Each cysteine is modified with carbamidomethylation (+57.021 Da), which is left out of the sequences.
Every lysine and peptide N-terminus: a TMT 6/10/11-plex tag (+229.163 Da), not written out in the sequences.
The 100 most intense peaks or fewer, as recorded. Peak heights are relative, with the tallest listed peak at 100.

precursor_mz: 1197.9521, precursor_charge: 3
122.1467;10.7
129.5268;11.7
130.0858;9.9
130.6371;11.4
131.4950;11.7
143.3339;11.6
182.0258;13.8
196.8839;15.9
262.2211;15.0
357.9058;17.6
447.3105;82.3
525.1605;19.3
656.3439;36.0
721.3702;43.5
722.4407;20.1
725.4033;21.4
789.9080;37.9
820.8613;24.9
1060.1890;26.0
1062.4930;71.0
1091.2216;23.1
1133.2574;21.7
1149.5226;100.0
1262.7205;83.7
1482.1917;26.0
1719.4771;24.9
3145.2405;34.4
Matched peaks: y2+ +AK = 447.3105, y4+ +YD = 725.4033, y9+ = 1262.7205, b4+ = 721.3702, b7+ +PED = 1062.4930, b8+ +S = 1149.5226
Rank 1: FETNPEDSPADQTLIVQSQPVEVIYDAK (prob. 0.60); none of these (prob. 0.40)

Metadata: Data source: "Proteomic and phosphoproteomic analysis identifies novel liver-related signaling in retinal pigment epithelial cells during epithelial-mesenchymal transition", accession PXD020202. The material is from Homo sapiens. Recorded for this sample: strain: hiPSC-derived retinal pigment epithelium (from IMR-90 fibroblast iPSCs); material: cells. Proteolysis: trypsin. Mass spectrometer used: Q Exactive. Multiply charged fragments may be listed at their singly charged m/z, since the data were charge-deconvoluted.